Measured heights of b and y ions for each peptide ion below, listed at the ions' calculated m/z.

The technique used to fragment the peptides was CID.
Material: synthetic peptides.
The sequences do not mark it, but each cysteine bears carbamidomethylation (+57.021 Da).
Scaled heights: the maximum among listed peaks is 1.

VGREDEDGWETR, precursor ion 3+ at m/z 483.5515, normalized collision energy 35
<pre>
175.119:0.130 = y1
276.167:0.315 = y2
279.138:0.074 = b5++
296.148:0.093 = y4++
313.198:0.037 = b3
324.659:0.074 = y5++
343.659:0.074 = b6++
382.172:0.074 = y6++
401.172:0.333 = b7++
405.209:1.000 = y3
429.683:0.185 = b8++
442.241:0.093 = b4
446.693:0.093 = y7++
504.207:0.037 = y8++
522.723:0.315 = b9++
557.268:0.074 = b5
587.244:0.222 = b10++
591.289:0.185 = y4
637.768:0.074 = b11++
646.779:0.056 = y10++
648.310:0.241 = y5
675.289:0.148 = y11++
686.310:0.111 = b6
763.337:0.093 = y6
801.337:0.111 = b7
858.359:0.111 = b8
</pre>

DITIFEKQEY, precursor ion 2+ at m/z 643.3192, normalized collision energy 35
<pre>
182.081:0.036 = y1
229.118:0.096 = b2
311.124:0.084 = y2
330.166:0.157 = b3
422.198:0.024 = y6++
424.232:0.024 = b7++
439.182:0.036 = y3
443.250:0.169 = b4
478.740:0.036 = y7++
488.261:0.060 = b8++
529.264:0.205 = y8++
552.782:1.000 = b9++
567.277:0.193 = y4
585.806:0.024 = y9++
590.318:0.145 = b5
696.320:0.217 = y5
719.361:0.133 = b6
843.388:0.795 = y6
847.456:0.072 = b7
956.472:0.133 = y7
975.515:0.301 = b8
1057.520:0.205 = y8
1104.557:0.663 = b9
</pre>

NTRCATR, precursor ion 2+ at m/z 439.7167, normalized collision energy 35
<pre>
175.119:0.769 = y1
216.098:0.154 = b2
276.167:0.308 = y2
332.171:0.154 = y5++
347.204:0.385 = y3
352.661:0.154 = b6++
372.199:0.308 = b3
382.695:0.231 = y6++
507.234:1.000 = y4
532.230:0.231 = b4
603.267:0.385 = b5
704.314:0.923 = b6
</pre>

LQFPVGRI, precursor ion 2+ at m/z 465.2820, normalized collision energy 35
<pre>
242.150:0.570 = b2
271.176:0.010 = y5++
345.224:0.140 = y3
389.218:0.350 = b3
399.735:0.110 = b7++
408.740:0.030 = y7++
444.293:0.020 = y4
541.346:0.720 = y5
585.340:0.020 = b5
688.414:1.000 = y6
798.462:0.020 = b7
</pre>

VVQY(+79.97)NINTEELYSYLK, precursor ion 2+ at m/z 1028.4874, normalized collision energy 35
<pre>
327.203:0.060 = b3
423.260:0.040 = y3
510.292:0.360 = y4
522.766:0.040 = y8++
570.232:0.120 = b4
573.290:0.020 = y9++
630.311:0.020 = y10++
673.356:0.290 = y5
684.275:0.260 = b5
686.853:0.060 = y11++
743.875:0.060 = y12++
786.440:0.260 = y6
797.359:0.510 = b6
865.390:0.070 = y13++
911.402:0.420 = b7
915.482:0.320 = y7
929.419:0.430 = y14++
978.953:0.260 = y15++
1012.450:0.370 = b8
1044.525:0.230 = y8
1141.493:0.080 = b9
1145.573:0.350 = y9
1259.615:1.000 = y10
1270.535:0.270 = b10
1372.699:0.350 = y11
1383.619:0.180 = b11
1486.742:0.260 = y12
1546.682:0.210 = b12
1633.715:0.030 = b13
1729.772:0.170 = y13
1796.778:0.050 = b14
1857.831:0.020 = y14
1909.862:0.070 = b15
</pre>

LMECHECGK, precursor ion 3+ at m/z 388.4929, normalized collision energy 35
<pre>
245.132:0.120 = b2
315.637:0.030 = y5++
336.136:0.030 = b5++
364.165:0.040 = y3
374.174:0.040 = b3
395.652:0.070 = y6++
460.173:0.800 = y7++
493.208:0.040 = y4
509.183:0.020 = b8++
525.694:1.000 = y8++
630.266:0.020 = y5
</pre>

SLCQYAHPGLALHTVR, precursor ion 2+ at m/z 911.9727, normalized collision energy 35
<pre>
375.235:0.010 = y3
512.294:0.040 = y4
625.378:0.040 = y5
652.276:0.030 = b5
667.870:0.020 = y12++
696.415:0.060 = y6
723.313:0.060 = b6
731.899:0.010 = y13++
809.499:0.030 = y7
811.915:0.090 = y14++
824.917:0.010 = b15++
860.372:0.390 = b7
866.521:0.070 = y8
868.457:0.020 = y15++
957.425:0.010 = b8
963.573:1.000 = y9
1014.446:0.010 = b9
1100.632:0.280 = y10
1127.530:0.040 = b10
1171.669:0.160 = y11
1198.567:0.040 = b11
1311.651:0.050 = b12
1334.733:0.060 = y12
1448.710:0.030 = b13
1462.791:0.010 = y13
1648.826:0.030 = b15
</pre>

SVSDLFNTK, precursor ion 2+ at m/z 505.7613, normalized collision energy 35
<pre>
187.108:0.200 = b2
248.160:0.020 = y2
274.140:0.030 = b3
362.203:0.070 = y3
389.167:0.030 = b4
412.711:0.060 = y7++
462.245:0.020 = y8++
622.356:0.060 = y5
649.319:0.030 = b6
737.383:0.060 = y6
763.362:0.010 = b7
824.415:1.000 = y7
864.410:0.020 = b8
</pre>

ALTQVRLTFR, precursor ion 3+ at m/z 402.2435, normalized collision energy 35
<pre>
185.128:0.050 = b2
335.206:0.050 = b6++
396.248:1.000 = y6++
460.277:0.020 = y7++
510.801:0.280 = y8++
567.343:0.010 = y9++
</pre>

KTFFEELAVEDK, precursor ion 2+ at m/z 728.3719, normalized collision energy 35
<pre>
230.150:0.050 = b2
262.140:0.260 = y2
337.690:0.010 = y6++
377.218:0.050 = b3
391.182:0.160 = y3
448.232:0.010 = b7++
466.732:0.010 = y8++
490.251:0.230 = y4
524.287:0.110 = b4
533.284:0.020 = b9++
540.266:0.040 = y9++
561.288:0.320 = y5
597.806:0.060 = b10++
613.801:0.030 = y10++
653.329:0.610 = b5
655.319:0.130 = b11++
664.324:0.090 = y11++
674.372:0.330 = y6
782.372:0.120 = b6
803.415:0.400 = y7
895.456:0.210 = b7
932.457:0.460 = y8
966.493:0.270 = b8
1065.562:0.370 = b9
1079.526:0.500 = y9
1194.604:0.430 = b10
1226.594:0.800 = y10
1309.631:0.410 = b11
1327.642:1.000 = y11
</pre>

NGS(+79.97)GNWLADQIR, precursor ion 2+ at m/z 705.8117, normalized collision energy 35
<pre>
288.203:0.120 = y2
339.070:0.110 = b3
358.208:0.010 = y6++
396.091:0.040 = b4
416.262:0.180 = y3
451.248:0.010 = y7++
510.134:0.110 = b5
531.289:0.540 = y4
602.326:0.990 = y5
620.280:0.120 = y10++
648.790:0.630 = y11++
696.214:1.000 = b6
715.410:0.410 = y6
809.298:0.090 = b7
880.335:0.030 = b8
901.489:0.220 = y7
995.362:0.060 = b9
1015.532:0.040 = y8
1072.553:0.210 = y9
1123.420:0.030 = b10
1236.505:0.060 = b11
1239.552:0.020 = y10
</pre>